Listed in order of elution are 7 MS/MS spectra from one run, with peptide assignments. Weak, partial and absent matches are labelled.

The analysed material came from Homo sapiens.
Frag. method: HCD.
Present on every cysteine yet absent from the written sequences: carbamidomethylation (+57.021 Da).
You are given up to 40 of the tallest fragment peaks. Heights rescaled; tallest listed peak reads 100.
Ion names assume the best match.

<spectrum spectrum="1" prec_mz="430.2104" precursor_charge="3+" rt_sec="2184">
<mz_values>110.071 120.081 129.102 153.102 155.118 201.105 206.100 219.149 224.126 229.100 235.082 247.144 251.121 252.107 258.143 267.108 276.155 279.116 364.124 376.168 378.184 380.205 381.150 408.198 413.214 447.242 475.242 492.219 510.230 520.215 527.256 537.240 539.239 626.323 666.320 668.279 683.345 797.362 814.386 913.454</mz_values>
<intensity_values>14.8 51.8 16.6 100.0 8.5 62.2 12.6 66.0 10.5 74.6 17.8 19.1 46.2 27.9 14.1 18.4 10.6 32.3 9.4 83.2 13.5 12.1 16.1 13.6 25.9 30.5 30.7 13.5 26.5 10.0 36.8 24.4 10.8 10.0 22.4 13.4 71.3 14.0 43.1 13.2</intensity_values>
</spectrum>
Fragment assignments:
y2 +EK 276.155
y3 +H 413.214
y4 +N 527.256
y5 +V 626.323
y6 +G 683.345
y7 +M 814.386
y8 +V 913.454
b2 +PM 229.100
b3 +F 376.168
y1-H2O 129.102
y2-H2O 258.143
y4-NH3 510.230
y6-NH3 666.320
y7-NH3 797.362
a2 201.105
internal FV-CO 219.149
internal FV 247.144
internal MF-CO 251.121
internal NH 252.107
internal HE 267.108
internal MF 279.116
internal MFV 378.184
internal NHE 381.150
internal GVNH 408.198
imm(H) 110.071
imm(F) 120.081
Call: PMFVMGVNHEK
Match confidence: confident
Molecular formula: C57H89N15O15S2 | Bonds covered: 8 of 10 | From protein: Glyceraldehyde-3-phosphate dehydrogenase (GAPDH, P04406) | Taxon: Homo sapiens

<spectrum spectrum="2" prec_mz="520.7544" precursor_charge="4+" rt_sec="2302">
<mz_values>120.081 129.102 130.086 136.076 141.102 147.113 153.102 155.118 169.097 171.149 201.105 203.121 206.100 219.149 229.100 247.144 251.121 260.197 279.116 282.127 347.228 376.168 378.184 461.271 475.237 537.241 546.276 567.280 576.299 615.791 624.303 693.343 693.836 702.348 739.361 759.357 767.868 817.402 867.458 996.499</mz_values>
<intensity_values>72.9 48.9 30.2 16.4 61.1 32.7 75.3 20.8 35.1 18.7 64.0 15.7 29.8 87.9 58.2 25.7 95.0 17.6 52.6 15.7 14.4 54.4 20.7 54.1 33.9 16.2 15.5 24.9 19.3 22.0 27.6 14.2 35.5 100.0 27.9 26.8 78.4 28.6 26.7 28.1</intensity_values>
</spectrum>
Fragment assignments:
y1 +K 147.113
y2 +L 260.197
y3 +S 347.228
y4 +N 461.271
y5 +D 576.299
y6 +Y 739.361
y7 +K 867.458
y8 +E 996.499
y9 2+ +H 567.280
y10 2+ +N 624.303
y12 2+ +GV 702.348
y13 2+ +M 767.868
y14 2+ +V 817.402
b2 +AP 169.097
b5 +MFV 546.276
y1-H2O 129.102
y1-NH3 130.086
y10-NH3 2+ 615.791
y12-H2O 2+ 693.343
y12-NH3 2+ 693.836
y13-NH3 2+ 759.357
b3-H2O 282.127
a2 141.102
internal PM-CO 201.105
internal FV-CO 219.149
internal PM 229.100
internal FV 247.144
internal MF-CO 251.121
internal MF 279.116
internal PMF 376.168
internal MFV 378.184
internal PMFV 475.237
imm(F) 120.081
imm(Y) 136.076
Call: APMFVMGVNHEKYDNSLK
Match confidence: confident
Molecular formula: C92H142N24O27S2 | Bonds covered: 14 of 17 | From protein: Glyceraldehyde-3-phosphate dehydrogenase (GAPDH, P04406) | Taxon: Homo sapiens

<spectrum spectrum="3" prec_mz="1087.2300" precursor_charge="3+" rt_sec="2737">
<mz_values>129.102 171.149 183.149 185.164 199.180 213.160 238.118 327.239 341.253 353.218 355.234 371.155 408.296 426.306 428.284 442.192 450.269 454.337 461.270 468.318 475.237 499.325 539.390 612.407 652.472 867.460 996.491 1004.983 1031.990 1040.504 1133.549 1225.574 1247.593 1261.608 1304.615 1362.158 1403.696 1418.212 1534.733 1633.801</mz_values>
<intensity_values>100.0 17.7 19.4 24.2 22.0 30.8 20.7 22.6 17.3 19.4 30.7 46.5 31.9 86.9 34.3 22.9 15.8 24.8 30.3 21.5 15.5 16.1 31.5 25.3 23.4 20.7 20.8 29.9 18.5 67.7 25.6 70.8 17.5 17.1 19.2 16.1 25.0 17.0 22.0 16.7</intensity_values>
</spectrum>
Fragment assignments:
y4 461.270
y7 +KYD 867.460
y8 +E 996.491
y9 +H 1133.549
y10 +N 1247.593
y12 +GV 1403.696
y13 +M 1534.733
y14 +V 1633.801
y17 2+ +PMF 1004.983
y18 2+ +A 1040.504
y22 2+ 1225.574
y24 2+ +SA 1304.615
y1-H2O 129.102
y18-NH3 2+ 1031.990
internal PSAD 371.155
internal PSADA 442.192
internal PMFV 475.237
Call: [+42.0106]-KRVIISAPSADAPMFVMGVNHEKYDNSLK
Match confidence: fairly confident
Molecular formula: C144H231N39O43S2 | Bonds covered: 12 of 28 | From protein: Glyceraldehyde-3-phosphate dehydrogenase (GAPDH, P04406) | Taxon: Homo sapiens

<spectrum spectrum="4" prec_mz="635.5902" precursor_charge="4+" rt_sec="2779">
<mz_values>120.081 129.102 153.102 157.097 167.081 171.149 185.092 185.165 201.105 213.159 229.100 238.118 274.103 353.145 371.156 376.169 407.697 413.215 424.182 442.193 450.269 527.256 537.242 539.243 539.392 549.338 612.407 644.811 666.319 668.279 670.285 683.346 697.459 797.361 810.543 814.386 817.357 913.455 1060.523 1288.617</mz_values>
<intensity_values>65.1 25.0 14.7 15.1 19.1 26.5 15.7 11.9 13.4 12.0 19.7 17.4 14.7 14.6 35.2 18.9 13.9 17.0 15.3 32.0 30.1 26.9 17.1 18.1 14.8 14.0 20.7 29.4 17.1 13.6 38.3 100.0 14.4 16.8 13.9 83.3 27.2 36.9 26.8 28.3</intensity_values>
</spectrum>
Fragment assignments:
y3 +HEK 413.215
y4 +N 527.256
y6 +GV 683.346
y7 +M 814.386
y7 2+ 407.697
y8 +V 913.455
y9 +F 1060.523
y11 +PM 1288.617
y11 2+ 644.811
y1-H2O 129.102
y6-NH3 666.319
y7-NH3 797.361
internal GV 157.097
internal PS-H2O 167.081
internal PS 185.092
internal VI-CO 185.165
internal PM-CO 201.105
internal VI 213.159
internal PM 229.100
internal SAD 274.103
internal PSAD 371.156
internal PMF 376.169
internal PSADA 442.193
internal PSADAP 539.243
imm(F) 120.081
Call: [+42.0106]-KRVIISAPSADAPMFVMGVNHEK
Match confidence: fairly confident
Molecular formula: C112H183N31O32S2 | Bonds covered: 7 of 22 | From protein: Glyceraldehyde-3-phosphate dehydrogenase (GAPDH, P04406) | Taxon: Homo sapiens

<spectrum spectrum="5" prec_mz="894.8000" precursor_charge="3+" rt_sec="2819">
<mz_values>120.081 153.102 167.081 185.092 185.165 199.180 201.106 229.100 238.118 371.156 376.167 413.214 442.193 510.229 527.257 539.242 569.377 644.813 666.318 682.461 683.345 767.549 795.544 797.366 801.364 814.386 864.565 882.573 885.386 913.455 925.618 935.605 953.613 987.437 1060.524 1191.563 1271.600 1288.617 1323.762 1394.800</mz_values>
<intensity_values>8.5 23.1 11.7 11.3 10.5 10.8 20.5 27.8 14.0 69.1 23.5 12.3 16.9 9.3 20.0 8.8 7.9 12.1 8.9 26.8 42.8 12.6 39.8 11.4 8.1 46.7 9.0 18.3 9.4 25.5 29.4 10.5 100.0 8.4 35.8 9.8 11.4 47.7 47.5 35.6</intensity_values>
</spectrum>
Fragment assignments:
y3 +HEK 413.214
y4 +N 527.257
y6 +GV 683.345
y7 +M 814.386
y8 +V 913.455
y9 +F 1060.524
y10 +M 1191.563
y11 +P 1288.617
y11 2+ 644.813
y4-NH3 510.229
y6-NH3 666.318
y7-NH3 797.366
y11-NH3 1271.600
internal PS-H2O 167.081
internal PS 185.092
internal PM-CO 201.106
internal PM 229.100
internal PSAD 371.156
internal PMF 376.167
internal PSADA 442.193
internal PSADAP 539.242
imm(F) 120.081
Call: GGAKRVIISAPSADAPMFVMGVNHEK
Match confidence: fairly confident
Molecular formula: C117H192N34O34S2 | Bonds covered: 8 of 25 | From protein: Glyceraldehyde-3-phosphate dehydrogenase (GAPDH, P04406) | Taxon: Homo sapiens

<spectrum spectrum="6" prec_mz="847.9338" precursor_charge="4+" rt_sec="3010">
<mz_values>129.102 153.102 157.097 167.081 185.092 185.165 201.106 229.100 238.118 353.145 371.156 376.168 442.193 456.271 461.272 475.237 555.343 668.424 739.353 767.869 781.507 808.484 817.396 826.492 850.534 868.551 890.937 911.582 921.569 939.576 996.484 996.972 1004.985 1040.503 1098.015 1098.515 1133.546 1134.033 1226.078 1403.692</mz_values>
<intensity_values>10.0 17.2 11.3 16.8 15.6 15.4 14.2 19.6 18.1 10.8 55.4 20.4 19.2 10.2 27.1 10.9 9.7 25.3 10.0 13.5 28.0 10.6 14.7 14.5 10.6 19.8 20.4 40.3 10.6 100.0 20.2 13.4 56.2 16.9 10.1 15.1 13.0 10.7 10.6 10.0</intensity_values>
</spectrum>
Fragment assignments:
y4 461.272
y6 +YD 739.353
y8 +EK 996.484
y9 +H 1133.546
y12 +GVN 1403.692
y13 2+ +M 767.869
y14 2+ +V 817.396
y15 2+ +F 890.937
y17 2+ +PM 1004.985
y18 2+ +A 1040.503
y19 2+ +D 1098.015
b4 456.271
b5 +V 555.343
b6 +I 668.424
b7 +I 781.507
b8 +S 868.551
b9 +A 939.576
y1-H2O 129.102
b8-H2O 850.534
b9-H2O 921.569
a9 911.582
internal GV 157.097
internal PS-H2O 167.081
internal PS 185.092
internal PM-CO 201.106
internal PM 229.100
internal PSAD 371.156
internal PMF 376.168
internal PSADA 442.193
internal PMFV 475.237
y19 2+ M+1 1098.515
Call: [+43.0058]-GAKRVIISAPSADAPMFVMGVNHEKYDNSLK
Match confidence: confident
Molecular formula: C148H238N42O45S2 | Bonds covered: 17 of 30 | From protein: Glyceraldehyde-3-phosphate dehydrogenase (GAPDH, P04406) | Taxon: Homo sapiens

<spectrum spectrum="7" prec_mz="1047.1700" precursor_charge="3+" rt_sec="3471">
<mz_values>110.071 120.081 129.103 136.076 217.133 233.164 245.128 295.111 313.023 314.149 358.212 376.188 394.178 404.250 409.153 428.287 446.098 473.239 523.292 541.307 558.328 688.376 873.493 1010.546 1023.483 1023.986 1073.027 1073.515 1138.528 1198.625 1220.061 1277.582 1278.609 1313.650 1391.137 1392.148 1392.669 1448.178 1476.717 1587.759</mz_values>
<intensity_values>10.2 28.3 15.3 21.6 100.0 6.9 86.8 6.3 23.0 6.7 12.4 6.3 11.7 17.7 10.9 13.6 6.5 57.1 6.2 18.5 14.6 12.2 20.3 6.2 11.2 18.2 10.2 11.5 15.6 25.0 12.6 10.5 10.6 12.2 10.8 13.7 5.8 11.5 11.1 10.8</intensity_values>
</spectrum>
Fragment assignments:
y4 404.250
y5 +H 541.307
y6 +F 688.376
y8 +GK 873.493
y9 +H 1010.546
y11 +ST 1198.625
y12 +D 1313.650
y13 +Y 1476.717
y17 2+ 1023.483
y18 2+ +V 1073.027
y19 2+ +M 1138.528
y20 2+ +Y 1220.061
y23 2+ +DLN 1391.137
b2 +PF 245.128
b3 +I 358.212
b4 +D 473.239
y1-H2O 129.103
y5-H2O 523.292
y14-NH3 1587.759
a2 217.133
internal YM 295.111
internal FID 376.188
internal YMV 394.178
internal NYM 409.153
imm(H) 110.071
imm(F) 120.081
imm(Y) 136.076
y17 2+ M+1 1023.986
Call: PFIDLNYMVYMFQYDSTHGKFHGTVK isolated at M+1
Match confidence: leaning
Next best: PFIDLN[+0.9840]YMVYMFQYDSTHGKFHGTVK - doubtful
From protein: Glyceraldehyde-3-phosphate dehydrogenase (GAPDH, P04406) | Taxon: Homo sapiens